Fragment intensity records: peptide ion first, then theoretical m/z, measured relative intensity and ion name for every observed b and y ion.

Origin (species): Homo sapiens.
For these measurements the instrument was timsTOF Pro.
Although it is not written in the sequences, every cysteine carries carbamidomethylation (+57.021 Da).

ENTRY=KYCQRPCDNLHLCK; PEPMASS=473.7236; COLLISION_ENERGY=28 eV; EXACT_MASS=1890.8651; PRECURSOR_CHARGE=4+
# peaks
279.147: 100% y4 2+
307.143: 54% y2
417.208: 33% b6 2+
420.228: 52% y3
450.224: 53% y7 2+
497.223: 38% b7 2+
530.239: 40% y8 2+
554.737: 54% b8 2+
557.286: 79% y4
578.766: 70% y9 2+
580.255: 48% b4
611.758: 66% b9 2+
656.816: 26% y10 2+
668.300: 28% b10 2+
670.370: 53% y5
720.845: 24% y11 2+
736.356: 53% b5
784.413: 31% y6
793.372: 46% b12 2+
800.861: 57% y12 2+
882.392: 55% y13 2+
1059.471: 25% y8
1156.524: 12% y9

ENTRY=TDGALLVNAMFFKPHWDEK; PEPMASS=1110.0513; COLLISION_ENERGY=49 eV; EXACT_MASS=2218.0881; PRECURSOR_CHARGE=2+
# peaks
274.103: 45% b3
276.155: 13% y2
345.140: 58% b4
391.182: 41% y3
458.225: 87% b5
571.309: 91% b6
577.262: 53% y4
670.377: 53% b7
714.321: 16% y5
784.420: 25% b8
811.373: 100% y6
855.457: 45% b9
939.468: 42% y7
986.498: 20% b10
1086.537: 19% y8
1133.566: 4% b11
1233.605: 17% y9
1280.634: 21% b12
1364.646: 19% y10
1408.729: 19% b13
1435.683: 19% y11
1549.726: 10% y12
1648.794: 24% y13

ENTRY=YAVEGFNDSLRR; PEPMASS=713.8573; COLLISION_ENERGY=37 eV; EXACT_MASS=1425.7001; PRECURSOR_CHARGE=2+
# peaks
235.108: 43% b2
331.220: 8% y2
334.176: 26% b3
444.304: 6% y3
463.219: 20% b4
520.240: 7% b5
531.336: 100% y4
646.363: 12% y5
667.309: 6% b6
760.406: 22% y6
781.352: 3% b7
896.378: 24% b8
907.474: 8% y7
964.496: 3% y8
983.411: 10% b9
1093.538: 16% y9
1192.607: 3% y10
1252.596: 10% b11
1263.644: 7% y11

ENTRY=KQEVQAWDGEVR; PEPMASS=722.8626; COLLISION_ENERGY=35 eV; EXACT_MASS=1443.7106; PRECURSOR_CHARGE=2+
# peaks
257.161: 52% b2
274.187: 17% y2
386.203: 27% b3
403.230: 29% y3
460.251: 100% y4
485.272: 26% b4
575.278: 25% y5
613.330: 50% b5
684.367: 28% b6
761.358: 28% y6
832.395: 36% y7
870.447: 32% b7
960.453: 38% y8
985.474: 14% b8
1059.522: 28% y9
1171.538: 13% b10
1188.564: 27% y10
1270.606: 22% b11
1316.623: 36% y11

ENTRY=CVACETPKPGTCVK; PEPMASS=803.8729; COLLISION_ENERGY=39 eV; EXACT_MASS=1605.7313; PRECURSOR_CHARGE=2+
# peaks
331.143: 80% b3
406.212: 19% y3
620.217: 20% b5
661.334: 65% y6
721.264: 44% b6
886.482: 43% y8
946.412: 100% b8
987.529: 19% y9
1116.572: 20% y10

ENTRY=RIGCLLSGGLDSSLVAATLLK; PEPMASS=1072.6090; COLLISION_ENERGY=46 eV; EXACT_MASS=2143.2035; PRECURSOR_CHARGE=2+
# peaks
260.197: 45% y2
373.281: 53% y3
474.329: 23% y4
545.366: 21% y5
600.329: 14% b5
616.403: 25% y6
713.413: 47% b6
715.471: 100% y7
800.445: 33% b7
857.466: 24% b8
1002.619: 34% y10
1229.631: 64% b12

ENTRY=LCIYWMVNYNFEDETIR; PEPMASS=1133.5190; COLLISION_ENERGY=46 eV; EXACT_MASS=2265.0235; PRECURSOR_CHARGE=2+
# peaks
274.122: 100% b2
387.206: 44% b3
389.251: 44% y3
550.269: 38% b4
633.320: 74% y5
736.349: 61% b5
762.363: 71% y6
867.389: 51% b6
909.431: 57% y7
966.458: 38% b7
1023.474: 13% y8
1080.500: 38% b8
1300.580: 49% y10
1530.689: 46% y12

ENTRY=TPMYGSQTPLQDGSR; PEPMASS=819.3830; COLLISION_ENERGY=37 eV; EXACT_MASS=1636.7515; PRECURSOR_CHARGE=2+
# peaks
319.172: 53% y3
330.148: 53% b3
434.199: 100% y4
493.212: 72% b4
550.233: 73% b5
562.258: 65% y5
637.265: 22% b6
765.324: 19% b7
772.395: 90% y7
866.371: 20% b8
873.442: 21% y8
1001.501: 11% y9
1088.533: 19% y10
1145.555: 42% y11
1308.618: 43% y12
1319.594: 12% b12

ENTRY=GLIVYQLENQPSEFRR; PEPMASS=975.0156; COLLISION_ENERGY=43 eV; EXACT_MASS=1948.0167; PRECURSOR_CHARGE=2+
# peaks
284.197: 100% b3
383.265: 57% b4
478.288: 55% y3
546.329: 28% b5
607.331: 12% y4
674.387: 54% b6
694.363: 96% y5
787.471: 29% b7
916.514: 48% b8
1033.517: 35% y8
1158.615: 29% b10

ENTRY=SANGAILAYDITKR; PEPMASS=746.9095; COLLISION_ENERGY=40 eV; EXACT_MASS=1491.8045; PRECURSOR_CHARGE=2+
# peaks
330.141: 17% b4
401.178: 35% b5
404.262: 13% y3
514.262: 56% b6
517.346: 38% y4
632.373: 19% y5
698.383: 7% b8
795.436: 27% y6
866.473: 100% y7
979.557: 33% y8
1092.641: 45% y9
1163.678: 7% y10
1220.700: 25% y11